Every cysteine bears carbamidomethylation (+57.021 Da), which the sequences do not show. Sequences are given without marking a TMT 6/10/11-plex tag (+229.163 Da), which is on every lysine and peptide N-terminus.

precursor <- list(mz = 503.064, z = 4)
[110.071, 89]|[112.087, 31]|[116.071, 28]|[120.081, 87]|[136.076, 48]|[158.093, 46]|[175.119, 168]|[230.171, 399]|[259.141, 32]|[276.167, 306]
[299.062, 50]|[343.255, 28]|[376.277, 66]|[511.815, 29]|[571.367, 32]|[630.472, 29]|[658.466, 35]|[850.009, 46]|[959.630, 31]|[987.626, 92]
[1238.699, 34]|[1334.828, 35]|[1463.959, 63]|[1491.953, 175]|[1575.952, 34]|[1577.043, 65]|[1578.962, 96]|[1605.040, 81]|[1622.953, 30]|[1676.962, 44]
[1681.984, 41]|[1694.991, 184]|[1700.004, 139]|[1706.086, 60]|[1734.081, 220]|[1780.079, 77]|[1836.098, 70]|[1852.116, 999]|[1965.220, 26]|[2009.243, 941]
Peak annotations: 175.119: y1 +R; 276.167: y2 +T; 511.815: y6^2; 1238.699: y8 +SE; 658.466: b2 +AK; 987.626: b5 +LSE; 1491.953: b7 +FK; 1605.040: b8 +L; 1734.081: b9 +E; 158.093: y1-NH3; 259.141: y2-NH3; 630.472: a2; 959.630: a5; 1463.959: a7; 1577.043: a8; 1706.086: a9; 2009.243: p; 112.087: imm. R-NH3; 120.081: imm. F; 230.171: cleaved tag
Proposed sequence: AKLSEFKLETR (confidence 99%)
Formula: C83[13C]12H160N19[15N]3O24
Monoisotopic mass: 2008.2289 Da
Backbone bonds with an ion: 7 of 10
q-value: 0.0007
From protein: 3'-5' exoribonuclease 1 (ERI1, Q8IV48)
Position in protein: 86-96
Order not shown by the fragments: A1-K2, S4-E5, F6-K7

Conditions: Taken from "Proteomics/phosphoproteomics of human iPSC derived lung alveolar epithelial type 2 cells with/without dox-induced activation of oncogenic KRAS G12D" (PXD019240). The origin of the sample is Homo sapiens. Recorded for this sample: strain: iPSC line with NKX2-1 GFP and SFTPC tdTomato reporters; material: iPSC-derived alveolar epithelial type 2 cells; genotype: doxycycline-inducible KRAS G12D in AAVS1; extract: whole proteome; tmt mix: doxycycline vs vehicle. Protein cleavage by trypsin. Mass spectrometer: Q Exactive HF-X. These are deconvoluted peaks, so an ion of higher charge, the precursor included, can appear at its 1+ m/z.